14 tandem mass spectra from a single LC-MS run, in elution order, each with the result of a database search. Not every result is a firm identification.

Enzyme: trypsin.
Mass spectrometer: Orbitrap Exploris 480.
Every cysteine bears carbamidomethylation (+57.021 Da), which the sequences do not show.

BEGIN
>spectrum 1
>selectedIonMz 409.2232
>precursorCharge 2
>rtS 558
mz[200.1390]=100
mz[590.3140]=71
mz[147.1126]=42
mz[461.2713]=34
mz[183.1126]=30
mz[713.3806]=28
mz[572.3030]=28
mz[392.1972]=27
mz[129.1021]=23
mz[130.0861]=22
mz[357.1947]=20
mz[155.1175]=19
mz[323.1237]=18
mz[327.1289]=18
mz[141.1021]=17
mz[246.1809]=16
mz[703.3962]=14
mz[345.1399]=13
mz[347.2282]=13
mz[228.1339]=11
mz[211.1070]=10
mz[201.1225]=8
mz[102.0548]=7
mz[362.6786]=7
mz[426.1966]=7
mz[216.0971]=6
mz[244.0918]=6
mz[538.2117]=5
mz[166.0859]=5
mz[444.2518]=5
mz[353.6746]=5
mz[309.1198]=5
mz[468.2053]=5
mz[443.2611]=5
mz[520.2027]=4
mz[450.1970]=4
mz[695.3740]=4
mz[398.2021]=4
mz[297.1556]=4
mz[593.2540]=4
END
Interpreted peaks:
  147.1126 y1+
  246.1809 y2+
  347.2282 y3+
  461.2713 y4+
  590.3140 y5+
  703.3962 y6+
  228.1339 b2+
  129.1021 y1-H2O+
  130.0861 y1-NH3+
  443.2611 y4-H2O+
  572.3030 y5-H2O+
  211.1070 b2-NH3+
  200.1390 a2+
  183.1126 int. TV-H2O
  201.1225 int. TV
  216.0971 int. NT
  244.0918 int. EN
  327.1289 int. ENT-H2O
  345.1399 int. ENT
  102.0548 imm. E
Sequence: NLENTVK (prob. 99%)

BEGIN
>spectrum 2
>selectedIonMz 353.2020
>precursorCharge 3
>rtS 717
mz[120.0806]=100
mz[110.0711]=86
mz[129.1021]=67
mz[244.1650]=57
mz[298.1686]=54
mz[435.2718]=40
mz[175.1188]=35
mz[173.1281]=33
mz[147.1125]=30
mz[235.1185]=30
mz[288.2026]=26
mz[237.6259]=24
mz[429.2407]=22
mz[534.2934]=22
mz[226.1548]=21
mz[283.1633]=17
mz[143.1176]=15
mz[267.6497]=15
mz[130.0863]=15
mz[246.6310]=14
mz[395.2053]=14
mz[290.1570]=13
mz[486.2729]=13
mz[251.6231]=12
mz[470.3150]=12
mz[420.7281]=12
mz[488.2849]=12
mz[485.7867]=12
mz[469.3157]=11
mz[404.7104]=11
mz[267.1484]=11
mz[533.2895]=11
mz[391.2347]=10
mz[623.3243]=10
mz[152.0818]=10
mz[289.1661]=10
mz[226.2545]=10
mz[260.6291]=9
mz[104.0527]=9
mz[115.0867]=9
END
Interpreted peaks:
  175.1188 y1+
  288.2026 y2+
  435.2718 y3+
  429.2407 y6++
  485.7867 y7++
  486.2729 b4+
  623.3243 b5+
  420.7281 y6-NH3++
  173.1281 a2+
  110.0711 imm. H
  120.0806 imm. F
Sequence: SIREHFLR (prob. 99%)

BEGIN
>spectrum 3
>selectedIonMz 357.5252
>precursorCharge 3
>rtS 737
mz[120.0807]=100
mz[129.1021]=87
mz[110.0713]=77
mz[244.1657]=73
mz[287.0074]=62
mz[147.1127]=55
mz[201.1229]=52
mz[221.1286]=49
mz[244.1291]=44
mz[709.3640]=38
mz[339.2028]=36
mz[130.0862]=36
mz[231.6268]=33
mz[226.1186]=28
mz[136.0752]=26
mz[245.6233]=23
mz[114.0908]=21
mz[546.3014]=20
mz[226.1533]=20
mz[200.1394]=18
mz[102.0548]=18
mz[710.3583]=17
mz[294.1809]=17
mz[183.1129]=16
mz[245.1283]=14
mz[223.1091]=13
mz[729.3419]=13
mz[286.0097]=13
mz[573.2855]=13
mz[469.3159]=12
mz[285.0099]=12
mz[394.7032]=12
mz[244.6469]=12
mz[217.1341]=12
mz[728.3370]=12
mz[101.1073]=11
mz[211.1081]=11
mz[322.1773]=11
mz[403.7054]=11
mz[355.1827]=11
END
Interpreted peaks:
  147.1127 y1+
  546.3014 y4+
  709.3640 y5+
  355.1827 y5++
  129.1021 y1-H2O+
  130.0862 y1-NH3+
  101.1073 imm. K
  120.0807 imm. F
  136.0752 imm. Y
Sequence: ITFYQDRK (prob. 90%)

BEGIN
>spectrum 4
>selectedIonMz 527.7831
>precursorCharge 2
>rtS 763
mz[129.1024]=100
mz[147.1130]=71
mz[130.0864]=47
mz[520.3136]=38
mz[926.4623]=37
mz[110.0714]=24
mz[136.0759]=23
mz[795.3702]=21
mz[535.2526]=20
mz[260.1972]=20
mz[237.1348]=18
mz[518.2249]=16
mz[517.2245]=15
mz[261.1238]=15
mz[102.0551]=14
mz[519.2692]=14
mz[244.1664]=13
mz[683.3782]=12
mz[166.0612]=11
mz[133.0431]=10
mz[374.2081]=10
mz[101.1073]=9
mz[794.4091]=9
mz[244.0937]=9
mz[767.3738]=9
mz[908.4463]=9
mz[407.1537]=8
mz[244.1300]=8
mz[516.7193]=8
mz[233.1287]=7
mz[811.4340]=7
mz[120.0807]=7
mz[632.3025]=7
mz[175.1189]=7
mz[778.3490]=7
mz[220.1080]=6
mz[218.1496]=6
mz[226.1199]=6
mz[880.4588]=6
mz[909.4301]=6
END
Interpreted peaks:
  147.1130 y1+
  260.1972 y2+
  520.3136 y4+
  683.3782 y5+
  811.4340 y6+
  926.4623 y7+
  244.1300 b2+
  535.2526 b4+
  632.3025 b5+
  795.3702 b6+
  908.4463 b7+
  129.1024 y1-H2O+
  130.0864 y1-NH3+
  794.4091 y6-NH3+
  909.4301 y7-NH3+
  226.1199 b2-H2O+
  518.2249 b4-NH3+
  778.3490 b6-NH3+
  101.1073 a1+
  767.3738 a6+
  880.4588 a7+
  519.2692 prec-NH3++
  233.1287 int. YP-CO
  244.0937 int. DQ
  261.1238 int. YP
  374.2081 int. PYL
  407.1537 int. DQY
  136.0759 imm. Y
Sequence: KDQYPYLK (prob. 99%)

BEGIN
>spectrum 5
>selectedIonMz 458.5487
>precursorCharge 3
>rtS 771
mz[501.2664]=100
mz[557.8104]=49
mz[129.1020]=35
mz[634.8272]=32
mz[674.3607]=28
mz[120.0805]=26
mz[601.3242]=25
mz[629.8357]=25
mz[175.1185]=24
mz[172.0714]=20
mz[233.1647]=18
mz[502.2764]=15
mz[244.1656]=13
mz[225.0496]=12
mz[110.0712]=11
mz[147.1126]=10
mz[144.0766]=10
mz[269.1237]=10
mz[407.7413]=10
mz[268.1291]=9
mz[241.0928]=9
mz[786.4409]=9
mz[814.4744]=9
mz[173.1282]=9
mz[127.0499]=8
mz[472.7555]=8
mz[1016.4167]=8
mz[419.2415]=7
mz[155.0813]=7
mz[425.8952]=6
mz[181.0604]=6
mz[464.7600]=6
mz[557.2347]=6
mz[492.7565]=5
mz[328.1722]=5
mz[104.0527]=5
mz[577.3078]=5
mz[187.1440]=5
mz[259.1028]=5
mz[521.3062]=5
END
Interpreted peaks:
  147.1126 y1+
  1016.4167 y9+
  557.2347 y10++
  129.1020 y1-H2O+
  233.1647 a2+
  104.0527 imm. M
  110.0712 imm. H
  120.0805 imm. F
Sequence: IFPGNMDNNSHK (prob. 90%)
Probably mixed in: NGSLGNRPSAPFR/3 at m/z 458.24, with b2+ 172.0714, y1+ 175.1185, b3+ 259.1028, y3+ 419.2415, y5+ 577.3078, y6+ 674.3607

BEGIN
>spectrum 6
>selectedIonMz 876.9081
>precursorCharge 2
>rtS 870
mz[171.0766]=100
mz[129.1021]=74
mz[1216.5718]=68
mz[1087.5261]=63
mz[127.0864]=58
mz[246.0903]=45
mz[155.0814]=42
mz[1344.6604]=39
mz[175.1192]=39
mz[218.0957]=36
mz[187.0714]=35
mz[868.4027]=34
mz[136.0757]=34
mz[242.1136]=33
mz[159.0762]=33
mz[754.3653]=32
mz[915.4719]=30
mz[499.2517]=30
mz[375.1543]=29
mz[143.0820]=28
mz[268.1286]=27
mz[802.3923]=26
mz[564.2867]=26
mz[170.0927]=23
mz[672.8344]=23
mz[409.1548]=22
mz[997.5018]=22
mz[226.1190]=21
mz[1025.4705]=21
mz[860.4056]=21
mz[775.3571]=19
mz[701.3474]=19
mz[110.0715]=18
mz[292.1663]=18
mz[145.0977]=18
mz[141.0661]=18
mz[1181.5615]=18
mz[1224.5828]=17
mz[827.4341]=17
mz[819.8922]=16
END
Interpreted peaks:
  175.1192 y1+
  564.2867 y4+
  701.3474 y5+
  802.3923 y6+
  915.4719 y7+
  1087.5261 y9+
  1216.5718 y10+
  1344.6604 y11+
  672.8344 y11++
  754.3653 y12++
  819.8922 y13++
  246.0903 b2+
  409.1548 b3+
  218.0957 a2+
  868.4027 prec-NH3++
  159.0762 int. EG-CO
  187.0714 int. EG
  292.1663 int. YK
  110.0715 imm. H
  136.0757 imm. Y
Sequence: NMYKEGDLTHFNQR (prob. 99%)

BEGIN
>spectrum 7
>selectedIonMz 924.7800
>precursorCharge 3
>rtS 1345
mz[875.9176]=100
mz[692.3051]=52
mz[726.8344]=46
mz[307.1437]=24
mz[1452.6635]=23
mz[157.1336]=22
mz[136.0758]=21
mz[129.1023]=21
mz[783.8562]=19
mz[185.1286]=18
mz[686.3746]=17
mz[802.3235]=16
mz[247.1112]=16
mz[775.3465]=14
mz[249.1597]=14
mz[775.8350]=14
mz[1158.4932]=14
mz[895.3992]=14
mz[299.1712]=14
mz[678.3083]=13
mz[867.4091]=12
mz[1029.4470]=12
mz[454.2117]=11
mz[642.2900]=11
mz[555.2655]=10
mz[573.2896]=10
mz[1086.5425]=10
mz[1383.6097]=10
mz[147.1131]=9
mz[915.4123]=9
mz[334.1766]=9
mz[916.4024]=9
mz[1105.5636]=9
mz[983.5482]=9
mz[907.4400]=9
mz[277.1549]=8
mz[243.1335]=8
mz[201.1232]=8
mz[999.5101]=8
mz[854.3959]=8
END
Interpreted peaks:
  147.1131 y1+
  999.5101 y9+
  1086.5425 y10+
  895.3992 y17++
  573.2896 b5+
  686.3746 b6+
  983.5482 b9+
  129.1023 y1-H2O+
  201.1232 a2+
Sequence: DISKEIPLSPM(+15.99)GEDSASGDIETLHSK (prob. 60%)

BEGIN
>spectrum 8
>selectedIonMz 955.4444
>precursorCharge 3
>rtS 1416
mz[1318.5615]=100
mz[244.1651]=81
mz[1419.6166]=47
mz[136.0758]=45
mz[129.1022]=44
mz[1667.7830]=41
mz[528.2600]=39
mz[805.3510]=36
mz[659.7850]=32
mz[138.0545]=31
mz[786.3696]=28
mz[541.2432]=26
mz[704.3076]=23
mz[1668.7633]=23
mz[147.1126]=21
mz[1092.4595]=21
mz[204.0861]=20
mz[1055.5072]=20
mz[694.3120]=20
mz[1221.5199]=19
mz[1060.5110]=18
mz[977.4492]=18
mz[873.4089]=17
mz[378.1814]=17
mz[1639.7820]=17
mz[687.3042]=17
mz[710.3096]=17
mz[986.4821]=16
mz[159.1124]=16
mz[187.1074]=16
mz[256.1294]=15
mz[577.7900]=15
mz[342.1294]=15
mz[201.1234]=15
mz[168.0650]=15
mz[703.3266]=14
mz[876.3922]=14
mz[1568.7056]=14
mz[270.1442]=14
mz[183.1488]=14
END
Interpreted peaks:
  147.1126 y1+
  378.1814 y3+
  541.2432 y4+
  704.3076 y5+
  805.3510 y6+
  876.3922 y7+
  977.4492 y8+
  1092.4595 y9+
  1221.5199 y10+
  1318.5615 y11+
  659.7850 y11++
  1419.6166 y12+
  710.3096 y12++
  129.1022 y1-H2O+
  201.1234 y2-NH3+
  159.1124 int. VS-CO
  187.1074 int. VS
  342.1294 int. PED
  136.0758 imm. Y
Sequence: DNSKSQVSLSVSNVTPEDTATYYCAK (prob. 90%)

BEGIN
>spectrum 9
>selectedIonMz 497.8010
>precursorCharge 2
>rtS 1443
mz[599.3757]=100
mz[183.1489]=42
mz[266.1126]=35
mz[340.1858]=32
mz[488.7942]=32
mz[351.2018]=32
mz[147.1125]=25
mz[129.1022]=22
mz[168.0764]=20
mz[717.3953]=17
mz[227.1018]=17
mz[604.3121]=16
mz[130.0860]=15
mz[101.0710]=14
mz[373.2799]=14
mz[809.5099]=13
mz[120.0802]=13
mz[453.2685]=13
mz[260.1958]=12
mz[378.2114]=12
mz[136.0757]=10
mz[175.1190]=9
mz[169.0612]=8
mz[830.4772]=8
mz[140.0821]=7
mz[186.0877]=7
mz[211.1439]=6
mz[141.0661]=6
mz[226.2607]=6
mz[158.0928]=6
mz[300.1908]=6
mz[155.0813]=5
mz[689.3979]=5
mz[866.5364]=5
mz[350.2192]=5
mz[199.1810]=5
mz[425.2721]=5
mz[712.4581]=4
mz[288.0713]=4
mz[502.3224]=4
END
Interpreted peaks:
  147.1125 y1+
  260.1958 y2+
  373.2799 y3+
  502.3224 y4+
  599.3757 y5+
  300.1908 y5++
  712.4581 y6+
  809.5099 y7+
  866.5364 y8+
  186.0877 b2+
  129.1022 y1-H2O+
  130.0860 y1-NH3+
  168.0764 b2-H2O+
  169.0612 b2-NH3+
  266.1126 b3-NH3+
  378.2114 b4-H2O+
  604.3121 b6-H2O+
  717.3953 b7-H2O+
  830.4772 b8-H2O+
  101.0710 a1+
  158.0928 a2+
  488.7942 prec-H2O++
  155.0813 int. GP
  183.1489 int. PI-CO
  211.1439 int. PI
  227.1018 int. PE
  340.1858 int. IPE
  453.2685 int. IPEL
Sequence: QGPIPELLK (prob. 99%)

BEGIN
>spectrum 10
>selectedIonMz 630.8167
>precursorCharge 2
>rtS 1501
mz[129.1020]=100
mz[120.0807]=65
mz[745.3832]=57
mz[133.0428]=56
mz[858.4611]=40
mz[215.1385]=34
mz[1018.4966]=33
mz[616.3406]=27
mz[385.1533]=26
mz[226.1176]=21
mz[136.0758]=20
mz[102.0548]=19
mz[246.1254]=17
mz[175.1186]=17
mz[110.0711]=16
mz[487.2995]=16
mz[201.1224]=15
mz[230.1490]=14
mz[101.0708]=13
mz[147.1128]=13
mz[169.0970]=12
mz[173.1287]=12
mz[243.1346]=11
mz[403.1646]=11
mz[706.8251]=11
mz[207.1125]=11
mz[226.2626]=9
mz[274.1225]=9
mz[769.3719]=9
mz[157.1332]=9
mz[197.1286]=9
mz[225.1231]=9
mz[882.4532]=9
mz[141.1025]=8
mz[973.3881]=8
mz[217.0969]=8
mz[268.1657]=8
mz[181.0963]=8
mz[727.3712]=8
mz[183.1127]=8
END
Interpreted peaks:
  175.1186 y1+
  487.2995 y4+
  616.3406 y5+
  745.3832 y6+
  858.4611 y7+
  1018.4966 y8+
  243.1346 b2+
  403.1646 b3+
  727.3712 y6-H2O+
  225.1231 b2-H2O+
  385.1533 b3-H2O+
  102.0548 a1+
  215.1385 a2+
  101.0708 imm. Q
  133.0428 imm. C(cam)
Sequence: ELCLEEALQR (prob. 99%)

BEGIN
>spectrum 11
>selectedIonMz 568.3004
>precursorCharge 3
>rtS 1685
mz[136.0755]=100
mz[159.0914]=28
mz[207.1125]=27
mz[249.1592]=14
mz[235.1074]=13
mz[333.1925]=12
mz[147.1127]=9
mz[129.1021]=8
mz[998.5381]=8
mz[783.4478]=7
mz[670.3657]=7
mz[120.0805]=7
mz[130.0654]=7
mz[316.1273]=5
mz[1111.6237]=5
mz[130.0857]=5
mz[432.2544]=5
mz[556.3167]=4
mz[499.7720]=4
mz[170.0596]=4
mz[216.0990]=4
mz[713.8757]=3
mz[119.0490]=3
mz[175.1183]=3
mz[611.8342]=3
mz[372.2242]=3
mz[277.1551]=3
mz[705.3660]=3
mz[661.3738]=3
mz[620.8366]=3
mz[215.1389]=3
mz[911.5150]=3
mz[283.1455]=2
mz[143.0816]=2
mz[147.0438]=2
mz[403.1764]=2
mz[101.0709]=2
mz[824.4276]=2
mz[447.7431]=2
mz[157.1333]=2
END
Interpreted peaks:
  175.1183 y1+
  432.2544 y4+
  670.3657 y6+
  783.4478 y7+
  911.5150 y8+
  998.5381 y9+
  499.7720 y9++
  1111.6237 y10+
  556.3167 y10++
  620.8366 y11++
  713.8757 y12++
  277.1551 b2+
  705.3660 b5+
  447.7431 y8-NH3++
  611.8342 y11-H2O++
  249.1592 a2+
  215.1389 int. LT
  216.0990 int. SQ
  316.1273 int. WE
  101.0709 imm. Q
  136.0755 imm. Y
  159.0914 imm. W
Sequence: LYWELSQLTHGVTR (prob. 99%)

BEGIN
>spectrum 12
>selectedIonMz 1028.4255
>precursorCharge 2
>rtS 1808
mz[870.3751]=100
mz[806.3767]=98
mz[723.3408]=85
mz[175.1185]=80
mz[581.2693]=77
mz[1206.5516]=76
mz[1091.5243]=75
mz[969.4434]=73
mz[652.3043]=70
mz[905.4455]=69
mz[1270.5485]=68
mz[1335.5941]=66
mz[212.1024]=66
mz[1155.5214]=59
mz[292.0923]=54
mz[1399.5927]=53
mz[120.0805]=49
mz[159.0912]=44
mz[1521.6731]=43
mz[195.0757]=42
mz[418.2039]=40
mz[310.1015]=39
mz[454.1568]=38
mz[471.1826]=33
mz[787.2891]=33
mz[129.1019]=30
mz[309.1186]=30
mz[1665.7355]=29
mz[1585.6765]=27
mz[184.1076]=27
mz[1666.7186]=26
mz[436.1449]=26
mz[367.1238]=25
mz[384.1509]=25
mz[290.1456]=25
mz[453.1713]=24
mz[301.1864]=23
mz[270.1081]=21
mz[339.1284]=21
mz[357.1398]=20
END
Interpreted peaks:
  175.1185 y1+
  290.1456 y2+
  418.2039 y3+
  581.2693 y4+
  652.3043 y5+
  723.3408 y6+
  870.3751 y7+
  969.4434 y8+
  1155.5214 y9+
  1270.5485 y10+
  1399.5927 y11+
  1585.6765 y12+
  212.1024 b2+
  384.1509 b4+
  471.1826 b5+
  806.3767 y7-CH4SO+
  905.4455 y8-CH4SO+
  1091.5243 y9-CH4SO+
  1206.5516 y10-CH4SO+
  1335.5941 y11-CH4SO+
  1521.6731 y12-CH4SO+
  1665.7355 y14-CH4SO+
  195.0757 b2-NH3+
  309.1186 b3-H2O+
  310.1015 b3-NH3+
  367.1238 b4-NH3+
  453.1713 b5-H2O+
  454.1568 b5-NH3+
  184.1076 a2+
  270.1081 int. PDG
  357.1398 int. PDGS
  159.0912 imm. W
Sequence: NPDGSWEDWVM(+15.99)AAYQDR (prob. 99%)

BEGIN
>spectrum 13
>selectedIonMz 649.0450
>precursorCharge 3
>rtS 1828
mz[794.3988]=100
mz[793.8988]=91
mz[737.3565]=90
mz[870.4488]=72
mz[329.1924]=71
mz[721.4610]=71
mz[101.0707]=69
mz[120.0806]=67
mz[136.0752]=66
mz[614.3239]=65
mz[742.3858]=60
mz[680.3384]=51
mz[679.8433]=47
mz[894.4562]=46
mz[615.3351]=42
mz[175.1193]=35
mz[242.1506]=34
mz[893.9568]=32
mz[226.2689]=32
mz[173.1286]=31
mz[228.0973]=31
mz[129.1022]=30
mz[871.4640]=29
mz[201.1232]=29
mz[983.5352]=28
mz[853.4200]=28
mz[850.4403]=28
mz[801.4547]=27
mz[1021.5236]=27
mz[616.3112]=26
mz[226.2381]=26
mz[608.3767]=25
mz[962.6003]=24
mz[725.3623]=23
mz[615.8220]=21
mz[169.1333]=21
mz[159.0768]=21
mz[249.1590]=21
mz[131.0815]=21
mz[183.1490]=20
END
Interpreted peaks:
  175.1193 y1+
  329.1924 y3+
  614.3239 y6+
  742.3858 y7+
  870.4488 y8+
  983.5352 y9+
  721.4610 b8+
  962.6003 b10+
  725.3623 y7-NH3+
  853.4200 y8-NH3+
  183.1490 a2+
  242.1506 int. ALG
  101.0707 imm. Q
Sequence: LPALGLGVLQLQQGLDGPR (prob. 90%)

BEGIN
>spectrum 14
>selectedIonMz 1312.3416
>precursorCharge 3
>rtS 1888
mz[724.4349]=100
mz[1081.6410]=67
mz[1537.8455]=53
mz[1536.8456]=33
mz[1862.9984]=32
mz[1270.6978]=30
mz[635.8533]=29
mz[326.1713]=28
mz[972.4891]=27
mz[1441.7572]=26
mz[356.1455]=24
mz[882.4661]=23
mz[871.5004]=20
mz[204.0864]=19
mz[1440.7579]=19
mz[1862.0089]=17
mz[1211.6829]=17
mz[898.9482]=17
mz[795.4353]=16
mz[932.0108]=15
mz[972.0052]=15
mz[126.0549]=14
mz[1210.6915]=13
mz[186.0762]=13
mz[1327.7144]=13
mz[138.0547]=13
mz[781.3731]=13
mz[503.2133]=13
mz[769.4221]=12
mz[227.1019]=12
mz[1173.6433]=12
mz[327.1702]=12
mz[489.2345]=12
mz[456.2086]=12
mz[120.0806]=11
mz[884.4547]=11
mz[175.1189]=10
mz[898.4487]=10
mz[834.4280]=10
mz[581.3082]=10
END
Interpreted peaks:
  175.1189 y1+
  724.4349 y6+
  871.5004 y7+
  1081.6410 y9+
  1210.6915 y10+
  1536.8456 y13+
  1862.0089 y16+
  581.3082 b5+
  795.4353 b7+
  882.4661 b8+
  1440.7579 b13+
  898.4487 b16++
  227.1019 b2-NH3+
  326.1713 int. PLD
  356.1455 int. PEE
  456.2086 int. PTQE
  503.2133 int. PEEF
  120.0806 imm. F
  898.9482 b16++ isotope
  1441.7572 b13+ isotope
  1537.8455 y13+ isotope
  1862.9984 y16+ isotope
Sequence: KDHTVTLSPSLFNPEEFMPLDPTQEPIFPPELLR (prob. 90%)